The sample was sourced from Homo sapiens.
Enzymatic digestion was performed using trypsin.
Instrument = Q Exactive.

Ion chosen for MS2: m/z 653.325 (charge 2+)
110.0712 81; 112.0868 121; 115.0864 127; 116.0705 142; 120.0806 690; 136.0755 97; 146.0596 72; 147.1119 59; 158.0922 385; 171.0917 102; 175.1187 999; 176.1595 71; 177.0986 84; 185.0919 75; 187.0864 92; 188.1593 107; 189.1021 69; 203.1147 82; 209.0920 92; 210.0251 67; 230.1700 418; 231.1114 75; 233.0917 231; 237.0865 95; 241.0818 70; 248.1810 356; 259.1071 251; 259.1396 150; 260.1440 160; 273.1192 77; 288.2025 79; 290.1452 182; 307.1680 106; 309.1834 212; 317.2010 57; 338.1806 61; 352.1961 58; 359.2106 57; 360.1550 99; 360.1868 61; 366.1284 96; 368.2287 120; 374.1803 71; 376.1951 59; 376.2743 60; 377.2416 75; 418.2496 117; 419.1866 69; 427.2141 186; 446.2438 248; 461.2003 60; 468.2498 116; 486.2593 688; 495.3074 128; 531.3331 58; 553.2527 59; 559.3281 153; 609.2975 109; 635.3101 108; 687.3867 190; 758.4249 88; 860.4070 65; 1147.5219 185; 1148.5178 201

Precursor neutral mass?
(m/z − 1.00728) × 2 = 1304.635 Da.

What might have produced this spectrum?
- (tmt)-SEIQAEQ(deam)DR 0.99

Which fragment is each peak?
175.1187 y1 +R; 290.1452 y2 +D; 419.1866 y3 +Q(deam); 860.4070 y7; 317.2010 b1 +(tmt)-S; 446.2438 b2 +E; 559.3281 b3 +I; 687.3867 b4 +Q; 758.4249 b5 +A; 158.0922 y1-NH3; 273.1192 y2-NH3; 418.2496 a2; 531.3331 a3; 112.0868 Imm-R-NH3; 230.1700 intact tag